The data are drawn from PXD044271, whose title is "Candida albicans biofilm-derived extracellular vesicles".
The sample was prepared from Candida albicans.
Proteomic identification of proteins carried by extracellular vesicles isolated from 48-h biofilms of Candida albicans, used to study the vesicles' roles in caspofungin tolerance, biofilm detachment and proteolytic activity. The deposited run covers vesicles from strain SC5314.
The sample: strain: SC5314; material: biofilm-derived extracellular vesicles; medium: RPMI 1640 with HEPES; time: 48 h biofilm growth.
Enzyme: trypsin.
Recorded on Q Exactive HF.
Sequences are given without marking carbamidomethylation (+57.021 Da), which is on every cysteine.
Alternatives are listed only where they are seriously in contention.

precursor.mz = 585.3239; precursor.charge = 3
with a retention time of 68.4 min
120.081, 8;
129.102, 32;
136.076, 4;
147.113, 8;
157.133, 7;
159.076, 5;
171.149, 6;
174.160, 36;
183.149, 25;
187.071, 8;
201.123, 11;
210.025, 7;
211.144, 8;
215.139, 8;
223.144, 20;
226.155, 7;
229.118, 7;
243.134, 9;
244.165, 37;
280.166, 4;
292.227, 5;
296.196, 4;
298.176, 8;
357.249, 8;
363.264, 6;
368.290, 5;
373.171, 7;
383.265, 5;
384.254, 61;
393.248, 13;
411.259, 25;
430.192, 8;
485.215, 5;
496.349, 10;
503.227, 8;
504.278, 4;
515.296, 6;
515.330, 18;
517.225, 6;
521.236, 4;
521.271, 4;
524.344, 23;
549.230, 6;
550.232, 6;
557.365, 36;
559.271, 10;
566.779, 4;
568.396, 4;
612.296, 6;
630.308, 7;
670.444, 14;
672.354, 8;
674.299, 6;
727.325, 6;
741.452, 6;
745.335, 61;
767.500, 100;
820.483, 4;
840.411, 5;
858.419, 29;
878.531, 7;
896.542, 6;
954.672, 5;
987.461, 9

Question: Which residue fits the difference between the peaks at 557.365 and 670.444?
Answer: The peaks are 113.079 apart, matching leucine or isoleucine (L/I) with residue mass 113.084.

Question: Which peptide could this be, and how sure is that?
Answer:
1. ADKDSLDLEPISLLPK 99%

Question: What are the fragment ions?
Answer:
  129.102 y1-H2O
  147.113 y1
  159.076 a2
  183.149 int PI-CO
  187.071 b2
  201.123 int SL
  211.144 int PI
  215.139 int LE-CO
  226.155 y2-H2O
  229.118 int LD
  243.134 int LE
  244.165 y2
  280.166 int PIS-H2O
  298.176 int PIS
  357.249 y3
  373.171 b7++
  384.254 y7++
  411.259 int PISL
  430.192 b4
  517.225 b5
  524.344 int PISLL
  557.365 y5
  612.296 b6-H2O
  630.308 b6
  670.444 y6
  727.325 b7-H2O
  745.335 b7
  767.500 y7
  840.411 b8-H2O
  858.419 b8
  878.531 y8-H2O
  896.542 y8
  987.461 b9

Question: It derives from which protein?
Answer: 5-methyltetrahydropteroyltriglutamate--homocysteine methyltransferase (MET6, P82610), residues 180 to 195.

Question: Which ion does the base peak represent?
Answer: The peak at m/z 767.500 belongs to y7, i.e. the last 7 residues (PISLLPK), charge 1+.

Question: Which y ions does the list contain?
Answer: y1, y2, y3, y5, y6, y7 and y8.

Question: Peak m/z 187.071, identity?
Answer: The ion b2 accounts for m/z 187.071: the first 2 residues (AD), charge 1+.